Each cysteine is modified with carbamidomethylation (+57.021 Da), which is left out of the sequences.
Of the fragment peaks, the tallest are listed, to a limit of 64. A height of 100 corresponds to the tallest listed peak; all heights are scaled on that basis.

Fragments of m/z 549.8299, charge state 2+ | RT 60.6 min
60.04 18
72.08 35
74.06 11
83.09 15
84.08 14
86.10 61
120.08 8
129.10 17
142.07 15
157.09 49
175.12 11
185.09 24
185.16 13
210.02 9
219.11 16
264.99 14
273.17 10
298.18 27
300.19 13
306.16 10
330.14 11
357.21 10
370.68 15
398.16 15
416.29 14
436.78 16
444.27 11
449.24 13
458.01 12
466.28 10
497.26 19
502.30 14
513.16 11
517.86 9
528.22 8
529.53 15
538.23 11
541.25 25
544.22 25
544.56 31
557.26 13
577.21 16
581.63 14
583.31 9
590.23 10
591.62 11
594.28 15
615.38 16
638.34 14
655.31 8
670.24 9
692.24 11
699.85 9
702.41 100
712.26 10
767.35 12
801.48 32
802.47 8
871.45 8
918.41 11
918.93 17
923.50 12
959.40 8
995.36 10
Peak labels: 702.41: y6 | 86.10: immonium L/I | 157.09: a2 | 72.08: immonium V | 801.48: y7 | 298.18: b3 | 185.09: b2 | 129.10: y1-18 | 615.38: y5 | 502.30: y4 | 84.08: immonium K-17
Candidate sequences: {"SPLVSIQNLK": "99%"}
Mods: none; Formula: C49H87N13O15; Theoretical neutral mass: 1097.6445 Da; Intensity explained: 36%; Measured neutral mass: 1097.645 Da

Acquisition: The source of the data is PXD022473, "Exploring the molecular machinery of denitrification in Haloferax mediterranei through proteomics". Biological source: Haloferax mediterranei ATCC 33500. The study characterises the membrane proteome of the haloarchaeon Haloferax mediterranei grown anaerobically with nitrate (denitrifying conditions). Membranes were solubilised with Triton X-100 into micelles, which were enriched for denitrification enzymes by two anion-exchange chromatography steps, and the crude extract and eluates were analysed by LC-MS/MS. Sample details: strain: R-4 (ATCC 33500); material: membrane fraction (detergent micelles); genotype: wild type; treatment: anaerobic with 50 mM nitrate (denitrifying); time: 6 days anaerobic incubation; medium: 20% salt water with 0.5% yeast extract; extract: Triton X-100 solubilised membrane proteins; method: reversed-phase peptide LC, positive ESI QTOF, Auto MS/MS. Digestion protease: trypsin. Frag. method: CID.